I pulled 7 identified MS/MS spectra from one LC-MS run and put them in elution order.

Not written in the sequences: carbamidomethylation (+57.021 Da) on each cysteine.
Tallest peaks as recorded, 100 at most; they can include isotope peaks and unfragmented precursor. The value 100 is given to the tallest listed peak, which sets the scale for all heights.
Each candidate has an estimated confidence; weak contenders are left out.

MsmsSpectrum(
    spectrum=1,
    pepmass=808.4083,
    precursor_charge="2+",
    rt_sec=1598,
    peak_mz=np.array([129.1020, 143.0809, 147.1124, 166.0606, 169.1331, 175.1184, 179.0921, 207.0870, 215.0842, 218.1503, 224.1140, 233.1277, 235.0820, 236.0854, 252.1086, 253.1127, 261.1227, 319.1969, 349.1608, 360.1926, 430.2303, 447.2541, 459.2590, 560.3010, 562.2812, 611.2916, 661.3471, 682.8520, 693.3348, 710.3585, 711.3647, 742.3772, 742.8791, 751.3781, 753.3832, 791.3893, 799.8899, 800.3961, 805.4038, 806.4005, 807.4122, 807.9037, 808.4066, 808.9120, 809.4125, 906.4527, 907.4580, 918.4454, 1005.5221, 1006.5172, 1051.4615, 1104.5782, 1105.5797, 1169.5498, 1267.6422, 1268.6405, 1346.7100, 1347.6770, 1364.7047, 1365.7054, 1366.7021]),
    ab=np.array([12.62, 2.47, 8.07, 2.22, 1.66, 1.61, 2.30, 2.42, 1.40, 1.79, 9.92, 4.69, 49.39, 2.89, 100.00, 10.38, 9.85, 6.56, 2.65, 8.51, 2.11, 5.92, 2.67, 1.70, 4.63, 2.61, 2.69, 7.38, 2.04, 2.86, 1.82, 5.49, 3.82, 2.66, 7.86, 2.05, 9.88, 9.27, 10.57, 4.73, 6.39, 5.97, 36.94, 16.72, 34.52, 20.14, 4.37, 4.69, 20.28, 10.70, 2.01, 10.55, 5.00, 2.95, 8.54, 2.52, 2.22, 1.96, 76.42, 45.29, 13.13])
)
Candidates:
#1 NHPYVVTGSVDQTAK (0.99)
Elemental formula: C70H110N20O24
Precursor error: +1.2 ppm
Share of listed intensity explained: 88%
Bonds covered: 13 of 14
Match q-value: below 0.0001
Species: Nasonia vitripennis
What each peak is:
- y1, 147.1124
- y2, 218.1503
- y3, 319.1969
- y4, 447.2541
- y5, 562.2812
- y6, 661.3471
- y8, 805.4038
- y9, 906.4527
- y10, 1005.5221
- y11, 1104.5782
- y12, 1267.6422
- y13, 1364.7047
- y13^2, 682.8520
- y14^2, 751.3781
- b2, 252.1086
- b3, 349.1608
- b5, 611.2916
- b6, 710.3585
- b11, 1169.5498
- y1-H2O, 129.1020
- y4-NH3, 430.2303
- y13-H2O, 1346.7100
- y13-NH3, 1347.6770
- y14-H2O^2, 742.3772
- b2-NH3, 235.0820
- b6-NH3, 693.3348
- a2, 224.1140
- precursor-NH3^2, 799.8899
- precursor^2, 808.4066
- internal-PY-CO, 233.1277
- internal-PY, 261.1227
- internal-PYV, 360.1926
- internal-PYVV, 459.2590
- b2-NH3 iso1, 236.0854
- b2 iso1, 253.1127
- b6 iso1, 711.3647
- y14-H2O^2 iso1, 742.8791
- precursor-NH3^2 iso1, 800.3961
- y8 iso1, 806.4005
- precursor^2 iso1, 808.9120
- y9 iso1, 907.4580
- y10 iso1, 1006.5172
- y11 iso1, 1105.5797
- y12 iso1, 1268.6405
- y13 iso1, 1365.7054
- y13 iso2, 1366.7021

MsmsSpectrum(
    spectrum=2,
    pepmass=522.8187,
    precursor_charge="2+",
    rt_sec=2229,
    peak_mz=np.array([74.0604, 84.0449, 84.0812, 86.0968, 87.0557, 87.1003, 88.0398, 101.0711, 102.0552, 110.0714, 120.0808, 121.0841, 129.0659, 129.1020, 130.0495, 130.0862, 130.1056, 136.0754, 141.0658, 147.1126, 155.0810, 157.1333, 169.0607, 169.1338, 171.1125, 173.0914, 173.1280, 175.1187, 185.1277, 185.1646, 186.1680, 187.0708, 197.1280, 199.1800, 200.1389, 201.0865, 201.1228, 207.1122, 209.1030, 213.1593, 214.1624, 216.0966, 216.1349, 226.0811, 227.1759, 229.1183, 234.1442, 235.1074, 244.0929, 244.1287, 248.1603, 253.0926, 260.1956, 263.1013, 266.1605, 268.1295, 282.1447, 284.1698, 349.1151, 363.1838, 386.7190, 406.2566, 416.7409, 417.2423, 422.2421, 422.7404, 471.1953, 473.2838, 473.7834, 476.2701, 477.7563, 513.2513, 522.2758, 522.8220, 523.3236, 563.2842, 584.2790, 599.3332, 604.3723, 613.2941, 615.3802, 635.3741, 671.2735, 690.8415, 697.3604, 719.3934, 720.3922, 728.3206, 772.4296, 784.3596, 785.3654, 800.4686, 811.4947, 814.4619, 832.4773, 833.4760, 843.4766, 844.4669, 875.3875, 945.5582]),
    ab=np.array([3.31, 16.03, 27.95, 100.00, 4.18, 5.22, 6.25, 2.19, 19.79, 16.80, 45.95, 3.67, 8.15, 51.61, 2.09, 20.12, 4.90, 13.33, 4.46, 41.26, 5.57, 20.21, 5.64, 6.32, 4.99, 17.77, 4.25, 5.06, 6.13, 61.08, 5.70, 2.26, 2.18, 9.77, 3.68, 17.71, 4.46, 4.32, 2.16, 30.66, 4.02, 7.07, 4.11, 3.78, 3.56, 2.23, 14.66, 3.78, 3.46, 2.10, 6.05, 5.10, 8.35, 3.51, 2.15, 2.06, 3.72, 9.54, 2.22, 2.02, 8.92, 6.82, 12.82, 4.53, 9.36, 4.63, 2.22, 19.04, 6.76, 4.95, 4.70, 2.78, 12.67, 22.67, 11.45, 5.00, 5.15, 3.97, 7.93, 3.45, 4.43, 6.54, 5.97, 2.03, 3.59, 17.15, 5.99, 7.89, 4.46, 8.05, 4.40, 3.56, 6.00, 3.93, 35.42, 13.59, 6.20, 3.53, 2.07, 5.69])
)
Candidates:
#1 VLLDKLESK (0.99)
Elemental formula: C47H85N11O15
Precursor error: +0.2 ppm
Share of listed intensity explained: 60%
Bonds covered: 8 of 8
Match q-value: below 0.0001
What each peak is:
- y1, 147.1126
- y2, 234.1442
- y3, 363.1838
- y4, 476.2701
- y5, 604.3723
- y6, 719.3934
- y7, 832.4773
- y7^2, 416.7409
- y8, 945.5582
- y8^2, 473.2838
- b2, 213.1593
- b7, 811.4947
- y1-H2O, 129.1020
- y1-NH3, 130.0862
- y2-H2O, 216.1349
- y7-H2O, 814.4619
- a2, 185.1646
- precursor^2, 522.8220
- internal-LL-CO, 199.1800
- internal-LD-CO, 201.1228
- internal-LL, 227.1759
- internal-LD, 229.1183
- internal-DK, 244.1287
- imm E-H2O, 84.0449
- imm K-NH3, 84.0812
- imm L/I, 86.0968
- imm D, 88.0398
- imm E, 102.0552
- imm L/I iso1, 87.1003
- y1-H2O iso1, 130.1056
- a2 iso1, 186.1680
- b2 iso1, 214.1624
- y7^2 iso1, 417.2423
- y8^2 iso1, 473.7834
- precursor^2 iso1, 523.3236
- y6 iso1, 720.3922
- y7 iso1, 833.4760

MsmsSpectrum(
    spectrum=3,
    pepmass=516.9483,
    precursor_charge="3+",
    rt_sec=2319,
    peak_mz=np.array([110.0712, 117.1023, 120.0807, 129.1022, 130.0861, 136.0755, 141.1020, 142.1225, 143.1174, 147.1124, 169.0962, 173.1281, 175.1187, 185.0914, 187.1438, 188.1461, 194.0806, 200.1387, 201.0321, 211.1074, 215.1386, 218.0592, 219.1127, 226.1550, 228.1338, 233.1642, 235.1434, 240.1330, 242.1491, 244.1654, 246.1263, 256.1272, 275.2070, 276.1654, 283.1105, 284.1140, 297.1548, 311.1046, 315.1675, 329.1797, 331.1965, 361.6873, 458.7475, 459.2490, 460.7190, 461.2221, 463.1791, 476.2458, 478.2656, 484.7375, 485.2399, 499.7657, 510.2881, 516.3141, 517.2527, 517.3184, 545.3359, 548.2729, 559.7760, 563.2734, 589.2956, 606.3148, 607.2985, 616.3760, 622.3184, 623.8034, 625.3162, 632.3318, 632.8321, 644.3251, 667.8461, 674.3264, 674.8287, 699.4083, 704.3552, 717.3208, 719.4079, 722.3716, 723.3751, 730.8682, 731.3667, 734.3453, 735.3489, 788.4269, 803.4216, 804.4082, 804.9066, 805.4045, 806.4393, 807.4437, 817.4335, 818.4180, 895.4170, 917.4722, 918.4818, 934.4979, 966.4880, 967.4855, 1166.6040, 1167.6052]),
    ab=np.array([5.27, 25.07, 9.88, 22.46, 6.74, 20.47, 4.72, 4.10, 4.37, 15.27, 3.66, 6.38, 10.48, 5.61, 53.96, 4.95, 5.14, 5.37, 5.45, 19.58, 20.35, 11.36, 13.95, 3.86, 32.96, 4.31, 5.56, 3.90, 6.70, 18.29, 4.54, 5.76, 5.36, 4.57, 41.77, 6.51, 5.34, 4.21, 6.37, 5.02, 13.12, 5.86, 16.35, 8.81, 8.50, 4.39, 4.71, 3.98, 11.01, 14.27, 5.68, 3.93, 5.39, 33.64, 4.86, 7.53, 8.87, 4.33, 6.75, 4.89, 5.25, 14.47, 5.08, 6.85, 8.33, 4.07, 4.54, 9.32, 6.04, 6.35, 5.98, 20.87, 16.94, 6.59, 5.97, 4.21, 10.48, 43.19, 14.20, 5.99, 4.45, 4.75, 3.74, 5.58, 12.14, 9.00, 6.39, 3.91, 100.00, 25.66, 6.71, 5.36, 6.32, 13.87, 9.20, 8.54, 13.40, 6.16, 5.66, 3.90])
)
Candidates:
#1 TIAPSIYGNEDIKK (0.99)
Elemental formula: C69H113N17O23
Precursor error: +2.3 ppm
Share of listed intensity explained: 22%
Bonds covered: 8 of 13
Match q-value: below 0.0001
Species: Nasonia vitripennis
What each peak is:
- y1, 147.1124
- y2, 275.2070
- y8, 966.4880
- y10, 1166.6040
- y11^2, 632.3318
- y12^2, 667.8461
- b2, 215.1386
- b8, 803.4216
- b9, 917.4722
- y1-H2O, 129.1022
- y1-NH3, 130.0861
- a2, 187.1438
- imm Y, 136.0755
- a2 iso1, 188.1461
- y11^2 iso1, 632.8321
- b9 iso1, 918.4818
- y8 iso1, 967.4855
- y10 iso1, 1167.6052
Probably mixed in: VQSIQFSPK (2+, m/z 517.29): b2 228.1338, y2 244.1654, b3 315.1675, y3 331.1965, y4 478.2656, y6 719.4079, y7 806.4393, y8 934.4979

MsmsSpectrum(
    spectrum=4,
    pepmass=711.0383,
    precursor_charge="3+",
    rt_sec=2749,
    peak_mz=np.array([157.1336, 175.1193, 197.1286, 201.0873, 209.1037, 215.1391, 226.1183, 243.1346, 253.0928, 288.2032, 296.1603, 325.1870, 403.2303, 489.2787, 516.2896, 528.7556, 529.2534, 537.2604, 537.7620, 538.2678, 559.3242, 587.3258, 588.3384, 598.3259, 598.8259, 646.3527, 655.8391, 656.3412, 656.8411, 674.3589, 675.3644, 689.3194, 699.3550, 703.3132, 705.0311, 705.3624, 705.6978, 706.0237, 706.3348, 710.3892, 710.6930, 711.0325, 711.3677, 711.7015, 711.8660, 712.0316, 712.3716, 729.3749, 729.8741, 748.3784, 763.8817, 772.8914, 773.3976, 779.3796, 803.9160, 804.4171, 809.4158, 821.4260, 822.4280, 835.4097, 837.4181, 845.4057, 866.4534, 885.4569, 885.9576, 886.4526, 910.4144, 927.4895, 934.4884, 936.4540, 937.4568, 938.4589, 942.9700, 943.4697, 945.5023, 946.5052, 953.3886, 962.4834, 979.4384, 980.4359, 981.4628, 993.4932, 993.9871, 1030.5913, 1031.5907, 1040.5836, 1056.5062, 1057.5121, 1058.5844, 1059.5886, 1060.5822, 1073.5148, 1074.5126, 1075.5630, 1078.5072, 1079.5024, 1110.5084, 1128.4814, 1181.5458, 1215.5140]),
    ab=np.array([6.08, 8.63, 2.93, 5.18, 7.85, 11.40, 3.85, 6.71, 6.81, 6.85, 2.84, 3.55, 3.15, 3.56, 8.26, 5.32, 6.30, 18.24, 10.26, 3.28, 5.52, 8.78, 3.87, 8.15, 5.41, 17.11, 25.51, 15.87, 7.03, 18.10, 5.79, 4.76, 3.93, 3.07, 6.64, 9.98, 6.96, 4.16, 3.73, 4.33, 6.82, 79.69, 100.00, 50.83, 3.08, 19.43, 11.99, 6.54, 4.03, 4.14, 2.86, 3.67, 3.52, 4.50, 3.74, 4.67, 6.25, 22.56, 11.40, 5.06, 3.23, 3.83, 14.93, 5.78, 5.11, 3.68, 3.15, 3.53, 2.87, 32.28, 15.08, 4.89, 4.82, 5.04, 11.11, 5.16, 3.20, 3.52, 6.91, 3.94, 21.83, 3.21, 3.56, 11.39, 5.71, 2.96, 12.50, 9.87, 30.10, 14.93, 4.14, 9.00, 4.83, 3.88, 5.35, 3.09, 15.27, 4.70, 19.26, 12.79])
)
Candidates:
#1 LTGRLETSSIHDFSAGVANR (0.99)
Elemental formula: C90H147N29O31
Precursor error: +5.3 ppm
Share of listed intensity explained: 65%
Bonds covered: 9 of 19
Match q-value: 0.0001
Species: Nasonia vitripennis
What each peak is:
- y1, 175.1193
- y5, 516.2896
- y6, 587.3258
- y7, 674.3589
- y8, 821.4260
- y9, 936.4540
- y10, 1073.5148
- y10^2, 537.2604
- b2, 215.1391
- b9, 945.5023
- b10, 1058.5844
- b11^2, 598.3259
- b12^2, 655.8391
- b13^2, 729.3749
- b14^2, 772.8914
- b2-H2O, 197.1286
- b9-H2O, 927.4895
- b10-H2O, 1040.5836
- b14-H2O^2, 763.8817
- a10, 1030.5913
- precursor-H2O^3, 705.0311
- precursor-NH3^3, 705.3624
- precursor^3, 711.0325
- internal-LE, 243.1346
- internal-HD, 253.0928
- y10^2 iso1, 537.7620
- y10^2 iso2, 538.2678
- b11^2 iso1, 598.8259
- b12^2 iso1, 656.3412
- b12^2 iso2, 656.8411
- y7 iso1, 675.3644
- precursor-NH3^3 iso1, 705.6978
- precursor^3 iso1, 711.3677
- precursor^3 iso2, 711.7015
- precursor^3 iso3, 712.0316
- b13^2 iso1, 729.8741
- b14^2 iso1, 773.3976
- y8 iso1, 822.4280
- y9 iso1, 937.4568
- y9 iso2, 938.4589
- b9 iso1, 946.5052
- a10 iso1, 1031.5907
- b10 iso1, 1059.5886
- y10 iso1, 1074.5126

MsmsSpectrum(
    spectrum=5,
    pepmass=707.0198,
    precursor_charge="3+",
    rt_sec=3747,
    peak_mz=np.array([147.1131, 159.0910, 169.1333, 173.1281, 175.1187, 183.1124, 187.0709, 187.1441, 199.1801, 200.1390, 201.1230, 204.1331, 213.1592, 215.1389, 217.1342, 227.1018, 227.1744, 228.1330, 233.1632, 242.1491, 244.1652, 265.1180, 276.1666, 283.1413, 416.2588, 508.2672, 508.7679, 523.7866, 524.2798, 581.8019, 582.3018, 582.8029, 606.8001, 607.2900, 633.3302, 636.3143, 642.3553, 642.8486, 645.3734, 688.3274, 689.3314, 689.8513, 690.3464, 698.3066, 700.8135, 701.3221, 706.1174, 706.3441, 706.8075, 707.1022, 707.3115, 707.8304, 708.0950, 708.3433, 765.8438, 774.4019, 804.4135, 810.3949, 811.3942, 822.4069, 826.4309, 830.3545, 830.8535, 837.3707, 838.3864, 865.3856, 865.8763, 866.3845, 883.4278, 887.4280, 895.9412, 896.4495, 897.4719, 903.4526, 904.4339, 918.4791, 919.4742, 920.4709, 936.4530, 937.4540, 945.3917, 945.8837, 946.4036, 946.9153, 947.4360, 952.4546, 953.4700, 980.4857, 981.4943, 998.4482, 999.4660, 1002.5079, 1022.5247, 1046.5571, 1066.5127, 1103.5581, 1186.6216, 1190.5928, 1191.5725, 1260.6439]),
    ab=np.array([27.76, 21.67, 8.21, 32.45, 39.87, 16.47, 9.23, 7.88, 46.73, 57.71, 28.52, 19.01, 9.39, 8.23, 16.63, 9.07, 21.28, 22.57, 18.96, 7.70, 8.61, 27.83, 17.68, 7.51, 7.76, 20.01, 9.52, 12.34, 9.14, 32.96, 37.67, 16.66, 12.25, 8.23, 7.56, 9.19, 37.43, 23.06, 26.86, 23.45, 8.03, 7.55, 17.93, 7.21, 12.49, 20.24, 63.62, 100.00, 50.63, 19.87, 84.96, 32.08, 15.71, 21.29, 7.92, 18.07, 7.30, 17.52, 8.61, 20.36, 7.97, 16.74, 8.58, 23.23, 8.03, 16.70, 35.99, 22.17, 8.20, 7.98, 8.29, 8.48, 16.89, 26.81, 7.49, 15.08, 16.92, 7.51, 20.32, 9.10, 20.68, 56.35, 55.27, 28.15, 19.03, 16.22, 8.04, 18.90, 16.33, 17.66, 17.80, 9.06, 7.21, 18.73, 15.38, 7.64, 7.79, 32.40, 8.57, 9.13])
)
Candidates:
#1 NLTEDDLKSTVEESAALQR (0.99)
Elemental formula: C87H147N25O36
Precursor error: -3.1 ppm
Share of listed intensity explained: 16%
Bonds covered: 10 of 18
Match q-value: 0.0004
What each peak is:
- y1, 175.1187
- y3, 416.2588
- y6, 645.3734
- y7, 774.4019
- y8, 903.4526
- y9, 1002.5079
- y10, 1103.5581
- y11, 1190.5928
- y16^2, 895.9412
- b2, 228.1330
- y15-H2O^2, 822.4069
- y16-NH3^2, 887.4280
- b9-NH3, 999.4660
- a2, 200.1390
- y16^2 iso1, 896.4495

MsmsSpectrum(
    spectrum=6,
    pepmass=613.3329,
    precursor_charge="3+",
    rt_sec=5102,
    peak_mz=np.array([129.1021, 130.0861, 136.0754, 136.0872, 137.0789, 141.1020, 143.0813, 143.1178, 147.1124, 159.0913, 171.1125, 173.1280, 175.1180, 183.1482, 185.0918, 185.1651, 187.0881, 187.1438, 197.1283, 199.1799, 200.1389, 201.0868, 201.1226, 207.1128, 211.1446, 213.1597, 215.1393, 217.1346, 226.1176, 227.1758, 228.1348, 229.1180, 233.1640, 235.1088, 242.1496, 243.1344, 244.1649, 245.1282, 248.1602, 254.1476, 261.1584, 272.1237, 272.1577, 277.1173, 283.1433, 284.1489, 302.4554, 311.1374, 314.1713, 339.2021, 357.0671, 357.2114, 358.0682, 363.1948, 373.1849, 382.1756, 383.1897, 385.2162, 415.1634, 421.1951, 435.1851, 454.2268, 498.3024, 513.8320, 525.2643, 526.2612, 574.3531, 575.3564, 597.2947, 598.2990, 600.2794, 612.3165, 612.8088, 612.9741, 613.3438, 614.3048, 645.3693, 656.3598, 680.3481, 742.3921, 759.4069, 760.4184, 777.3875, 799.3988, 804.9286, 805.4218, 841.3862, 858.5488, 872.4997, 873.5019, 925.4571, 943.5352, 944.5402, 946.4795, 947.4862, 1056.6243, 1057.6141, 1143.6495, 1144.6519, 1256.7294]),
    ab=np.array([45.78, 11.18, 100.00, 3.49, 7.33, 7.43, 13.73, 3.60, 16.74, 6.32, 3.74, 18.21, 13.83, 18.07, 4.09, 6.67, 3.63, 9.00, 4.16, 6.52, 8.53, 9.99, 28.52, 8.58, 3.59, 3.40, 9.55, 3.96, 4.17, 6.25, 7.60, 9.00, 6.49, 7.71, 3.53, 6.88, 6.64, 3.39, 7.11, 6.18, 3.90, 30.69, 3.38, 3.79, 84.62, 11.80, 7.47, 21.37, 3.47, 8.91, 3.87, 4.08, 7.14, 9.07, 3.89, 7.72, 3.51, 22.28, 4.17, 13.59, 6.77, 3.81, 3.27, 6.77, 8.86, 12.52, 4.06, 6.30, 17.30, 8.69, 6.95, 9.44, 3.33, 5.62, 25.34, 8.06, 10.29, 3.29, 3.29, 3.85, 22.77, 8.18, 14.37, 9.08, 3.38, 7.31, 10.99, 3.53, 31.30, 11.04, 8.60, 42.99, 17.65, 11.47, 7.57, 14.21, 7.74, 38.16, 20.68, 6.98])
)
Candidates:
#1 FYAAEISLALNFLHTK (0.99)
Elemental formula: C88H132N20O23
Precursor error: -0.3 ppm
Share of listed intensity explained: 63%
Bonds covered: 13 of 15
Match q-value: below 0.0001
What each peak is:
- y1, 147.1124
- y2, 248.1602
- y3, 385.2162
- y4, 498.3024
- y5, 645.3693
- y6, 759.4069
- y7, 872.4997
- y8, 943.5352
- y9, 1056.6243
- y10, 1143.6495
- y11, 1256.7294
- b2, 311.1374
- b3, 382.1756
- y1-H2O, 129.1021
- y1-NH3, 130.0861
- y6-NH3, 742.3921
- a2, 283.1433
- internal-AA, 143.0813
- internal-IS-CO, 173.1280
- internal-LN-CO, 200.1389
- internal-AE, 201.0868
- internal-IS, 201.1226
- internal-YA-CO, 207.1128
- internal-EI-CO, 215.1393
- internal-LN, 228.1348
- internal-FL-CO, 233.1640
- internal-YA, 235.1088
- internal-EI, 243.1344
- internal-SLA-H2O, 254.1476
- internal-FL, 261.1584
- internal-AAE, 272.1237
- internal-SLA, 272.1577
- internal-AEI, 314.1713
- internal-YAAE, 435.1851
- imm Y, 136.0754
- imm Y iso1, 137.0789
- a2 iso1, 284.1489
- y7 iso1, 873.5019
- y8 iso1, 944.5402
- y10 iso1, 1144.6519

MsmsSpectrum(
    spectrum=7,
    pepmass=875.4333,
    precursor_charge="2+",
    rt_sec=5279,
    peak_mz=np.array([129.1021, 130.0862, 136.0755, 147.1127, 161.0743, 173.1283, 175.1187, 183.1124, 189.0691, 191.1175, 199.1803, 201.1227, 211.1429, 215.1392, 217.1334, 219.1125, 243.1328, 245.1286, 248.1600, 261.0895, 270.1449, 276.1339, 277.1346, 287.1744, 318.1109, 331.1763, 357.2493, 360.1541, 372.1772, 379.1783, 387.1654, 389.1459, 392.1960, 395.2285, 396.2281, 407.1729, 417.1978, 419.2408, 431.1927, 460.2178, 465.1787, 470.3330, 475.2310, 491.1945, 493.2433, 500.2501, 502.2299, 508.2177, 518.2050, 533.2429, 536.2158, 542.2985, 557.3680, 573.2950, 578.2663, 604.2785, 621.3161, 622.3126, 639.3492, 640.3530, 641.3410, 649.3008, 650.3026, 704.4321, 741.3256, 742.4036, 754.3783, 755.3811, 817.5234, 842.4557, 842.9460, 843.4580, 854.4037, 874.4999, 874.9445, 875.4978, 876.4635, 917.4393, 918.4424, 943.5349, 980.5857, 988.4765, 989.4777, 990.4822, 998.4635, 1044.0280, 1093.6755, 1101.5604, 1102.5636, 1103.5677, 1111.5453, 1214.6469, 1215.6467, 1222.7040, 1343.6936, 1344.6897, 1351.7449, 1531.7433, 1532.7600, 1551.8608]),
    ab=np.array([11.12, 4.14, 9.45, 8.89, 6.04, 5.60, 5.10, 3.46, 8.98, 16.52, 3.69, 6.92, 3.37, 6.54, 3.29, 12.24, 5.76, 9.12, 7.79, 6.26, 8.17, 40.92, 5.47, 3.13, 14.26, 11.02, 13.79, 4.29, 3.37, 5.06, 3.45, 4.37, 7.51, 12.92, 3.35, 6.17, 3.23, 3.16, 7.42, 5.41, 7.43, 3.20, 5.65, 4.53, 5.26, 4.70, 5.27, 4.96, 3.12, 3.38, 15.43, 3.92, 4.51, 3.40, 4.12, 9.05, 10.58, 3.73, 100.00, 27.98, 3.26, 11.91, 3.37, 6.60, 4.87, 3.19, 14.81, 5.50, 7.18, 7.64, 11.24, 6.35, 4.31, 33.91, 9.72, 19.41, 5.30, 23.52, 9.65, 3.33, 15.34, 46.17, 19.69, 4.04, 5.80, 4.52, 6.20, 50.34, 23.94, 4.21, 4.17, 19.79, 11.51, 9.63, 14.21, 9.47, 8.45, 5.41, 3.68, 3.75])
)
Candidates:
#1 AFGMEIIAYDPFFTK (0.99)
Elemental formula: C85H120N16O22S
Precursor error: +2.1 ppm
Share of listed intensity explained: 66%
Bonds covered: 13 of 14
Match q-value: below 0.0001
Species: Nasonia vitripennis
What each peak is:
- y1, 147.1127
- y2, 248.1600
- y3, 395.2285
- y4, 542.2985
- y5, 639.3492
- y6, 754.3783
- y7, 917.4393
- y8, 988.4765
- y9, 1101.5604
- y10, 1214.6469
- y11, 1343.6936
- y13, 1531.7433
- b2, 219.1125
- b3, 276.1339
- b4, 407.1729
- b5, 536.2158
- b6, 649.3008
- y1-H2O, 129.1021
- y1-NH3, 130.0862
- b5-H2O, 518.2050
- a2, 191.1175
- a4, 379.1783
- internal-GM-CO, 161.0743
- internal-GM, 189.0691
- internal-EI-CO, 215.1392
- internal-PF-CO, 217.1334
- internal-EI, 243.1328
- internal-PF, 245.1286
- internal-ME, 261.0895
- internal-GME, 318.1109
- internal-DPF, 360.1541
- internal-PFF, 392.1960
- internal-GMEI, 431.1927
- internal-FGME, 465.1787
- internal-PFFT, 493.2433
- imm Y, 136.0755
- b3 iso1, 277.1346
- y3 iso1, 396.2281
- y5 iso1, 640.3530
- b6 iso1, 650.3026
- y6 iso1, 755.3811
- y7 iso1, 918.4424
- y8 iso1, 989.4777
- y8 iso2, 990.4822
- y9 iso1, 1102.5636
- y9 iso2, 1103.5677
- y10 iso1, 1215.6467
- y11 iso1, 1344.6897

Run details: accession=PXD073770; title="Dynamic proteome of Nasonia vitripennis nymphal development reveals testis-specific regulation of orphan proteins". The sample was sourced from Nasonia vitripennis. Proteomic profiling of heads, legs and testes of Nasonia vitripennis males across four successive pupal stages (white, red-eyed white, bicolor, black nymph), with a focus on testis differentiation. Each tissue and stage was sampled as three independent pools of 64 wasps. Protease for the digest: trypsin. The mass spectrometer was Q Exactive HF.